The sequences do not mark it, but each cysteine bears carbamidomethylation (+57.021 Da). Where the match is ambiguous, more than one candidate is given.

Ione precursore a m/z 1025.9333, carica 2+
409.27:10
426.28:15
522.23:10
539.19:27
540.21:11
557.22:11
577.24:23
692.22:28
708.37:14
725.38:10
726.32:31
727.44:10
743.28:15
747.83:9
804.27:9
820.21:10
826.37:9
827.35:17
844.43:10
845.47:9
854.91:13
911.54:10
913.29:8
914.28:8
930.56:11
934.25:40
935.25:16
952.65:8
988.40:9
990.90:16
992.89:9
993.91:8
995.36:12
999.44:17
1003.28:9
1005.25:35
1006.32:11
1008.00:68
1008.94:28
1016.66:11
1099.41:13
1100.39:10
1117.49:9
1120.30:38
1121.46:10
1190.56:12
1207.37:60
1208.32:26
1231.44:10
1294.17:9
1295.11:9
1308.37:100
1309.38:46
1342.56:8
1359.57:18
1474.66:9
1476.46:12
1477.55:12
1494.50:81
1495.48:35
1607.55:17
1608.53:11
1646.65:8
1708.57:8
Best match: DNLTLWTSDANQDGDDDR
Conf.: 99%
Mods: none
Elemental formula: C82H123N25O37
Precursor error: +0.4 ppm
Intensity explained: 72%
Cleavages seen: 13 of 17
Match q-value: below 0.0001
Observed mass: 2049.852 Da
Peak annotations: 577.24 -> y5+, 692.22 -> y6+, 820.21 -> y7+, 934.25 -> y8+, 1005.25 -> y9+, 1120.30 -> y10+, 1207.37 -> y11+, 1308.37 -> y12+, 1494.50 -> y13+, 747.83 -> y13++, 1607.55 -> y14+, 804.27 -> y14++, 1708.57 -> y15+, 854.91 -> y15++, 911.54 -> y16++, 557.22 -> b5+, 743.28 -> b6+, 844.43 -> b7+, 1117.49 -> b10+, 1231.44 -> b11+, 1359.57 -> b12+, 1474.66 -> b13+, 1646.65 -> b15+, 1476.46 -> y13-H2O+, 539.19 -> b5-H2O+, 726.32 -> b6-NH3+, 826.37 -> b7-H2O+, 827.35 -> b7-NH3+, 913.29 -> b8-H2O+, 1099.41 -> b10-H2O+, 1342.56 -> b12-NH3+, 1016.66 -> precursor-H2O++, 727.44 -> b6-NH3+ M+1, 935.25 -> y8+ M+1, 1006.32 -> y9+ M+1, 1121.46 -> y10+ M+1, 1208.32 -> y11+ M+1, 1309.38 -> y12+ M+1, 1495.48 -> y13+ M+1, 1608.53 -> y14+ M+1

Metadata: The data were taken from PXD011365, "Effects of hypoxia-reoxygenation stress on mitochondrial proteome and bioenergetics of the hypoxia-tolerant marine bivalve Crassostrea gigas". Species: Magallana gigas. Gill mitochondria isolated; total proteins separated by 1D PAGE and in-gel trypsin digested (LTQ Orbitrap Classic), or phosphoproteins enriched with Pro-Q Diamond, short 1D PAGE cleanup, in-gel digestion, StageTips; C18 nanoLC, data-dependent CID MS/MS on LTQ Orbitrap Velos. Sample details: material: gill mitochondria; extract: phosphoprotein-enriched mitochondrial proteins. enzyme=trypsin. Fragment masses are of low resolution, good to about 0.5 m/z.